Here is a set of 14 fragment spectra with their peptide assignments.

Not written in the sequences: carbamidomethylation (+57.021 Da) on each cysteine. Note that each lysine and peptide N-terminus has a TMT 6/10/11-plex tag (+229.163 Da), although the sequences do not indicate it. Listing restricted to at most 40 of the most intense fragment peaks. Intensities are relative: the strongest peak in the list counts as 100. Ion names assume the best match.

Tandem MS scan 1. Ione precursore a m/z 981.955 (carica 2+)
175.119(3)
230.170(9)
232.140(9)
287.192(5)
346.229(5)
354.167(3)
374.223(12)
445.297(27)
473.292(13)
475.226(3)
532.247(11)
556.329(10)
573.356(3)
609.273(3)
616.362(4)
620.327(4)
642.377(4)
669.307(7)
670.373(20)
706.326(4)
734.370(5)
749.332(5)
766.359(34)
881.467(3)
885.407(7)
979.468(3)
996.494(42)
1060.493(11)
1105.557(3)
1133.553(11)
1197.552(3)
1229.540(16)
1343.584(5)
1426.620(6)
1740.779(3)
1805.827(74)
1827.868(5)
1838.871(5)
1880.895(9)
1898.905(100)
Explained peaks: y1 175.12 | y2 232.14 | y5 475.23 | y6 532.25 | y7 669.31 | y8 766.36 | y12 1229.54 | y13 1343.58 | b1 287.19 | b2 374.22 | b3 473.29 | b4 620.33 | b5 734.37 | b8 1060.49 | b9 1197.55 | y8-NH3 749.33 | y9-H2O 885.41 | y14-CH4SO 1426.62 | b4-CH4SO 556.33 | b5-CH4SO 670.37 | b7-CH4SO 881.47 | b8-CH4SO 996.49 | b9-CH4SO 1133.55 | a2 346.23 | a3 445.30 | cleaved tag 230.17
Putative peptide: GSVM(ox)NPNDHPHGGGEGR
Probability correct: 0.99
Intensity explained: 56%
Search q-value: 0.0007
From protein: Large ribosomal subunit protein uL2 (rplB, P60431)
Residues: 222-238
Protein's organism: Staphylococcus aureus
Measured neutral mass: 1961.895 Da

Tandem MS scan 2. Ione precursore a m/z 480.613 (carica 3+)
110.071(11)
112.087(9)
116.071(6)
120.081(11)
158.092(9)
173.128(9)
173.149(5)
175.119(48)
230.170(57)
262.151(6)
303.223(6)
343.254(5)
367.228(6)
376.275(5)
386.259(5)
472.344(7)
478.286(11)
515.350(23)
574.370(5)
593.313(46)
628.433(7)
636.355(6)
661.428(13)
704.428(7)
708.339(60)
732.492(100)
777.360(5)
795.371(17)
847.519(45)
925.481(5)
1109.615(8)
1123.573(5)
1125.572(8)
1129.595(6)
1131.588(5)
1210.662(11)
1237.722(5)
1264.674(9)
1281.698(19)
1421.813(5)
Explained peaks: y1 175.12 | y4 732.49 | y5 847.52 | y7 1109.62 | b2 478.29 | b3 593.31 | b4 708.34 | b5 795.37 | y1-NH3 158.09 | y2-NH3 515.35 | y3-NH3 628.43 | b5-H2O 777.36 | a1 303.22 | imm(R-NH3) 112.09 | imm(F) 120.08 | cleaved tag 230.17
Putative peptide: TFDDSLKR
Probability correct: 0.99
Intensity explained: 72%
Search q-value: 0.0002
From protein: Peptide deformylase-like (SAV1215, P63921)
Residues: 23-30
Protein's organism: Staphylococcus aureus
Measured neutral mass: 1438.817 Da

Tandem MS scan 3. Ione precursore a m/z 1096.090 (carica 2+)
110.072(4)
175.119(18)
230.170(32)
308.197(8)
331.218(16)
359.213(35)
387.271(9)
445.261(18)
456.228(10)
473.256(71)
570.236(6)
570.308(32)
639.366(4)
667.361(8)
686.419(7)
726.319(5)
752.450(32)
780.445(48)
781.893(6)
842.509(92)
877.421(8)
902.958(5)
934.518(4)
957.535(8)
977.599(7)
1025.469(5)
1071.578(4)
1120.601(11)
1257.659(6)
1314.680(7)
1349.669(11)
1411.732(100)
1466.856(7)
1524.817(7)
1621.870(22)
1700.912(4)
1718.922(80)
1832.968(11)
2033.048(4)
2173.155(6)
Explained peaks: y1 175.12 | y3 387.27 | y6 686.42 | y8 842.51 | y9 957.54 | y10 1120.60 | y11 1257.66 | y12 1314.68 | y13 1411.73 | y14 1524.82 | y15 1621.87 | y16 1718.92 | y17 1832.97 | b1 359.21 | b2 473.26 | b3 570.31 | b4 667.36 | b5 780.45 | b7 934.52 | b8 1071.58 | b10 1349.67 | b13++ 781.89 | b15++ 902.96 | y16-H2O 1700.91 | b2-NH3 456.23 | a1 331.22 | a2 445.26 | a4 639.37 | a5 752.45 | int PPI 308.20 | imm(H) 110.07 | cleaved tag 230.17
Putative peptide: ENPPIPGHYDGVGIEIVR
Probability correct: 0.99
Intensity explained: 94%
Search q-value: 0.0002
From protein: Dihydroneopterin aldolase (folB, P56740)
Residues: 101-118
Protein's organism: Staphylococcus aureus
Measured neutral mass: 2190.165 Da

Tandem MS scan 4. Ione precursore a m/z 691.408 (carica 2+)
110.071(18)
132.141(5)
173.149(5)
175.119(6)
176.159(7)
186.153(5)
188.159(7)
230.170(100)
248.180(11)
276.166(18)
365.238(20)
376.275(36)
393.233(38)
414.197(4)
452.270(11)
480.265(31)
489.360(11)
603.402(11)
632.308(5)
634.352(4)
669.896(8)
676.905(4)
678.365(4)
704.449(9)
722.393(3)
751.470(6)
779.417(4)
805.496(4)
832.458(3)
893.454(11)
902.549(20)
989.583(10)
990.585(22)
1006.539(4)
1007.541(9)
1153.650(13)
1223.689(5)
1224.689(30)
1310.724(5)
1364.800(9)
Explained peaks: y1 376.28 | y2 489.36 | y3 603.40 | y4 704.45 | y5 805.50 | y6 902.55 | y7 989.58 | b1 393.23 | b2 480.27 | b4 678.37 | b5 779.42 | b6 893.45 | b7 1006.54 | a1 365.24 | a2 452.27 | int PTTN 414.20 | cleaved tag 230.17
Putative peptide: YSPTTNIK
Probability correct: 0.99
Intensity explained: 61%
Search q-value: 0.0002
From protein: GTP cyclohydrolase FolE2 (folE2, Q99W43)
Residues: 136-143
Protein's organism: Staphylococcus aureus
Measured neutral mass: 1380.801 Da

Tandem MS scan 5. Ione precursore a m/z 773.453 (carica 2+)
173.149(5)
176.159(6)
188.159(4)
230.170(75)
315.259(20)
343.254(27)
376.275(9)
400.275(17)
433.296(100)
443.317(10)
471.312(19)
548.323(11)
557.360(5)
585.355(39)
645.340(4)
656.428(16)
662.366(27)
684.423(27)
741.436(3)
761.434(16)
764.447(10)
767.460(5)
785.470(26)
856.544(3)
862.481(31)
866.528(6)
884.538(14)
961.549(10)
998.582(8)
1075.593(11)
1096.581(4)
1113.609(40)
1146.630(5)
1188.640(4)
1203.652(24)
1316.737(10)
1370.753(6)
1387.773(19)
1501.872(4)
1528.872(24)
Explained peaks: y1 376.28 | y2 433.30 | y3 548.32 | y4 662.37 | y5 761.43 | y6 862.48 | y7 961.55 | y8 1075.59 | y9 1146.63 | y10 1203.65 | b1 343.25 | b2 400.28 | b3 471.31 | b4 585.36 | b5 684.42 | b6 785.47 | b7 884.54 | b8 998.58 | b9 1113.61 | y4-NH3 645.34 | b6-H2O 767.46 | b7-H2O 866.53 | b9-NH3 1096.58 | a1 315.26 | a3 443.32 | a4 557.36 | a5 656.43 | a7 856.54 | p-H2O++ 764.45 | cleaved tag 230.17
Putative peptide: LGANVTVNDGK
Probability correct: 0.99
Intensity explained: 88%
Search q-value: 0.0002
Measured neutral mass: 1544.891 Da

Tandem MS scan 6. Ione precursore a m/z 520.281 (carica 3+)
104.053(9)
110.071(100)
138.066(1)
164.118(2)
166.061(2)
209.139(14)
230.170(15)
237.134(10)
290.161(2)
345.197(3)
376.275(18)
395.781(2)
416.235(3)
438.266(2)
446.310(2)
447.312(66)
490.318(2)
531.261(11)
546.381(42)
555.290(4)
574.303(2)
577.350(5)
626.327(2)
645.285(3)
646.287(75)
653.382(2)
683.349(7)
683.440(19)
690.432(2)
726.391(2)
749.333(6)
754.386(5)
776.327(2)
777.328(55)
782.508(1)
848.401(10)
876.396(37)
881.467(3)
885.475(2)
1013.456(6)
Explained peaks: y1 376.28 | y2 447.31 | y3 546.38 | y4 683.44 | y5 782.51 | b1 345.20 | b2 416.24 | b3 531.26 | b4 646.29 | b5 777.33 | b6 876.40 | b7 1013.46 | a5 749.33 | a6 848.40 | int VH-CO 209.14 | int VH 237.13 | imm(M) 104.05 | imm(H) 110.07 | cleaved tag 230.17
Putative peptide: DADDMVHVAK
Probability correct: 0.99
Intensity explained: 90%
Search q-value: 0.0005
Measured neutral mass: 1557.821 Da

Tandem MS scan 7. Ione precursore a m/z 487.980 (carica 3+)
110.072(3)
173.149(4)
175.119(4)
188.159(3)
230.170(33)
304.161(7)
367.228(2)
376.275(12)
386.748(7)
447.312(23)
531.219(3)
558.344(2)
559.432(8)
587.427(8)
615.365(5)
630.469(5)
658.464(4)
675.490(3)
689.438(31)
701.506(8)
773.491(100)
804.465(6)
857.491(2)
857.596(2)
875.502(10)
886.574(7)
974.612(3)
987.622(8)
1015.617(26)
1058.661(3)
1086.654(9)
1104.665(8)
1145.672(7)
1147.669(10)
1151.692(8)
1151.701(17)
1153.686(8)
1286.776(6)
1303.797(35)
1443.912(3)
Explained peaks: y1 376.28 | y2 447.31 | y4 689.44 | y5 804.47 | y6 875.50 | b1 587.43 | b2 658.46 | b3 773.49 | b4 886.57 | b5 1015.62 | b6 1086.65 | y3-H2O 558.34 | y6-H2O 857.49 | a1 559.43 | a2 630.47 | a5 987.62 | a6 1058.66 | cleaved tag 230.17
Putative peptide: KADIEAK
Probability correct: 0.99
Intensity explained: 66%
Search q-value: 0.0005
From protein: Hypoxanthine-guanine phosphoribosyltransferase (hpt, P65827)
Residues: 135-141
Protein's organism: Staphylococcus aureus
Measured neutral mass: 1460.918 Da

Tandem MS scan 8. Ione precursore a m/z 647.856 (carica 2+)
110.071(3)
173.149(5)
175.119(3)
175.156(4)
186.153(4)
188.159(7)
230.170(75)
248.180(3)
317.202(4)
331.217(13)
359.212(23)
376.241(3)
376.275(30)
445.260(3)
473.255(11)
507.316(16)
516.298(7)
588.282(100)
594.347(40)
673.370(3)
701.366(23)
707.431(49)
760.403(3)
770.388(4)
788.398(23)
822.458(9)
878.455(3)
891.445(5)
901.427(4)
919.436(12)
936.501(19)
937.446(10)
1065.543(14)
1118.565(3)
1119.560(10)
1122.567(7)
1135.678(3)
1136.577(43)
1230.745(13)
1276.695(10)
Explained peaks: y1 376.28 | y2 507.32 | y3 594.35 | y4 707.43 | y5 822.46 | y6 936.50 | b1 359.21 | b2 473.26 | b3 588.28 | b4 701.37 | b5 788.40 | b6 919.44 | b5-H2O 770.39 | b6-H2O 901.43 | a1 331.22 | a2 445.26 | a4 673.37 | a5 760.40 | a6 891.45 | cleaved tag 230.17
Putative peptide: ENDISMK
Probability correct: 0.99
Intensity explained: 75%
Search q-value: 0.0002
From protein: Putative cysteine ligase BshC (bshC, Q99UT3)
Residues: 478-484
Protein's organism: Staphylococcus aureus
Measured neutral mass: 1293.697 Da

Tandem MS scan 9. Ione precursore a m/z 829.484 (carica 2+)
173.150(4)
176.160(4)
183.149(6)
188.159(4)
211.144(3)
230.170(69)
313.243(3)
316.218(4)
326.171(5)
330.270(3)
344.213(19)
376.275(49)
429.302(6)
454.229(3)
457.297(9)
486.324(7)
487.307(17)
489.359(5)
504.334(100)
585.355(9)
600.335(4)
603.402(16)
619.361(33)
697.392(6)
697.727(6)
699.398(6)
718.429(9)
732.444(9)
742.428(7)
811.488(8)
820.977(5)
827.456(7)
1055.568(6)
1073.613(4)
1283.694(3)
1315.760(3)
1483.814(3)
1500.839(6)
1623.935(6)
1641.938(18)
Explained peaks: y1 376.28 | y2 489.36 | y3 603.40 | y4 718.43 | y7 1073.61 | b1 344.21 | b2 457.30 | b3 585.36 | b4 699.40 | b5 827.46 | b7 1055.57 | a1 316.22 | a2 429.30 | p-NH3++ 820.98 | cleaved tag 230.17
Putative peptide: NLQNQIDNLK
Probability correct: 0.99
Intensity explained: 45%
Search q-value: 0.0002
Measured neutral mass: 1656.953 Da

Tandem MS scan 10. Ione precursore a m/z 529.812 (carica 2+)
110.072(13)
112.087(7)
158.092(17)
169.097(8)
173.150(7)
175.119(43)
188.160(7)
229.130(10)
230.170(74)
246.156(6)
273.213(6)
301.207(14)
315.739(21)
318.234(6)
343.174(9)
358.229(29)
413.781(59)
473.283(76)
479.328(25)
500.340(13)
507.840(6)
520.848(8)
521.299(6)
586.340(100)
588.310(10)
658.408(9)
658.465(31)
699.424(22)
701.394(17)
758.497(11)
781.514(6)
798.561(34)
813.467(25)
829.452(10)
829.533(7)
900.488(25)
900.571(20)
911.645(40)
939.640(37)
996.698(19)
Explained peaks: y1 175.12 | y2 246.16 | y4 473.28 | y5 588.31 | y6 701.39 | b1 358.23 | b3 586.34 | b4 699.42 | b5 813.47 | y1-NH3 158.09 | y2-NH3 229.13 | y3-NH3 343.17 | p-NH3++ 521.30 | imm(R-NH3) 112.09 | cleaved tag 230.17
Putative peptide: QIDINAR
Probability correct: 0.99
Intensity explained: 51%
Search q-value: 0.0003
Measured neutral mass: 1057.609 Da

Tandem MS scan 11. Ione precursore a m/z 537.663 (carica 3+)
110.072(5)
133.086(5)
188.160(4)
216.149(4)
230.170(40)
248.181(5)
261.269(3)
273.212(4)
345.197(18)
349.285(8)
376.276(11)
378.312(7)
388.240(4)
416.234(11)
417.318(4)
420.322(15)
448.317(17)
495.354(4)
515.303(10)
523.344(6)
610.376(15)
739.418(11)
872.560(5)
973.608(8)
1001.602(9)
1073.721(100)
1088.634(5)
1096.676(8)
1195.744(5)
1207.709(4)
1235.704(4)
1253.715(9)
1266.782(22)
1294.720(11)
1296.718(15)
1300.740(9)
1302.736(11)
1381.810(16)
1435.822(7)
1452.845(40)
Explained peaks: y1 376.28 | y2 523.34 | y3 610.38 | y4 739.42 | y5 1096.68 | y6 1195.74 | y7 1266.78 | b1 345.20 | b2 416.23 | b3 515.30 | b4 872.56 | b5 1001.60 | b6 1088.63 | b7 1235.70 | a2 388.24 | a5 973.61 | a7 1207.71 | cleaved tag 230.17
Putative peptide: DAVKESFK
Probability correct: 0.99
Intensity explained: 39%
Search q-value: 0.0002
Measured neutral mass: 1609.967 Da

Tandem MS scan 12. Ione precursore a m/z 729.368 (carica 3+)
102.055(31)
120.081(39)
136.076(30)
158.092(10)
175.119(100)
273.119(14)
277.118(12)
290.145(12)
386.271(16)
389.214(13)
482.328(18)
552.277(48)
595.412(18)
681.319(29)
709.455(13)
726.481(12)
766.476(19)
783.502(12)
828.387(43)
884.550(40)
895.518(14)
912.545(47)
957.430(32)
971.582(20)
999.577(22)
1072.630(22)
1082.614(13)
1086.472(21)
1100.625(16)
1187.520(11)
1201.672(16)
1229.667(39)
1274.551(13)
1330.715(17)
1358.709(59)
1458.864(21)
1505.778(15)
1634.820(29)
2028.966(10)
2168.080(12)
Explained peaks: y1 175.12 | y2 290.15 | y3 389.21 | y4 552.28 | y5 681.32 | y6 828.39 | y7 957.43 | y8 1086.47 | y9 1187.52 | y10 1274.55 | b1 386.27 | b4 726.48 | b5 783.50 | b6 912.55 | b7 999.58 | b8 1100.63 | b9 1229.67 | b10 1358.71 | b11 1505.78 | b12 1634.82 | y1-NH3 158.09 | y2-NH3 273.12 | b2-NH3 482.33 | b3-NH3 595.41 | b4-NH3 709.46 | b5-NH3 766.48 | b6-NH3 895.52 | b8-H2O 1082.61 | a6 884.55 | a7 971.58 | a8 1072.63 | a9 1201.67 | a10 1330.72 | int EF 277.12 | imm(E) 102.06 | imm(F) 120.08 | imm(Y) 136.08
Putative peptide: RILNGESTEEFEYVDR
Probability correct: 0.99
Intensity explained: 96%
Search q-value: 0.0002
From protein: Type II NADH:quinone oxidoreductase (SAV0941, Q99VE0)
Residues: 335-350
Protein's organism: Staphylococcus aureus
Measured neutral mass: 2185.082 Da

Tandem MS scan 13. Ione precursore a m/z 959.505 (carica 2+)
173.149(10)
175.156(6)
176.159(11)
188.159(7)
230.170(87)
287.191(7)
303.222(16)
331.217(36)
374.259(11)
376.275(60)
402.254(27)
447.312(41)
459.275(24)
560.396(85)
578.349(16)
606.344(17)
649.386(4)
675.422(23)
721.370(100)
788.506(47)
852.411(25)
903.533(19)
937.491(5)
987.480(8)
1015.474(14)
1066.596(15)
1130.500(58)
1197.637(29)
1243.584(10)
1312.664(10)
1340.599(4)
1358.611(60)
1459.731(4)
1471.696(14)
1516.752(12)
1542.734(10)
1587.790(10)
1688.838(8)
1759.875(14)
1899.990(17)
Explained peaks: y1 376.28 | y2 447.31 | y3 560.40 | y4 675.42 | y5 788.51 | y6 903.53 | y7 1066.60 | y8 1197.64 | y9 1312.66 | y10 1459.73 | y11 1516.75 | y12 1587.79 | b1 331.22 | b2 402.25 | b3 459.28 | b4 606.34 | b5 721.37 | b6 852.41 | b7 1015.47 | b8 1130.50 | b9 1243.58 | b10 1358.61 | b11 1471.70 | b12 1542.73 | b10-H2O 1340.60 | a1 303.22 | a2 374.26 | a4 578.35 | a7 987.48 | cleaved tag 230.17
Putative peptide: TAGFDMYDLDLAK
Probability correct: 0.99
Intensity explained: 91%
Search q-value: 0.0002
Measured neutral mass: 1916.995 Da

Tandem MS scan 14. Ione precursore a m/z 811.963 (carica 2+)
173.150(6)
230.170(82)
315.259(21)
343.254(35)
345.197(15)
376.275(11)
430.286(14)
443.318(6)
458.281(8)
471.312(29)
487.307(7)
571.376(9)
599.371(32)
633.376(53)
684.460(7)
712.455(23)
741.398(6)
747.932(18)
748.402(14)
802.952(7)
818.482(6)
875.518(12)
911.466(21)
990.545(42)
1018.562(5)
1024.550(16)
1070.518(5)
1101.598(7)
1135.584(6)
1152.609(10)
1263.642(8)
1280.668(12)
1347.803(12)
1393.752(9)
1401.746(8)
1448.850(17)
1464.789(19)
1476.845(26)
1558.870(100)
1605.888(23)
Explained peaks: y3 633.38 | y4 748.40 | y5 911.47 | y6 1024.55 | y7 1152.61 | y8 1280.67 | b1 343.25 | b2 471.31 | b3 599.37 | b4 712.46 | b5 875.52 | b6 990.55 | b7 1347.80 | b8 1476.85 | y7-NH3 1135.58 | y8-NH3 1263.64 | a1 315.26 | a2 443.32 | a3 571.38 | a4 684.46 | a8 1448.85 | p-H2O++ 802.95 | int KE 487.31 | cleaved tag 230.17
Putative peptide: LQQLYDKEQ
Probability correct: 0.99
Intensity explained: 66%
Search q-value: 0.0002
Measured neutral mass: 1621.911 Da

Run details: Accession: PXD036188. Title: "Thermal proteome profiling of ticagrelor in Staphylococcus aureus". Material from Staphylococcus aureus was analysed. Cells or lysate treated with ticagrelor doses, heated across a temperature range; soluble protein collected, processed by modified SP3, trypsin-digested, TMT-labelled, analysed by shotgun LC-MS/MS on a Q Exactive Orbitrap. Protease for the digest: trypsin. Spectra were acquired on Q Exactive.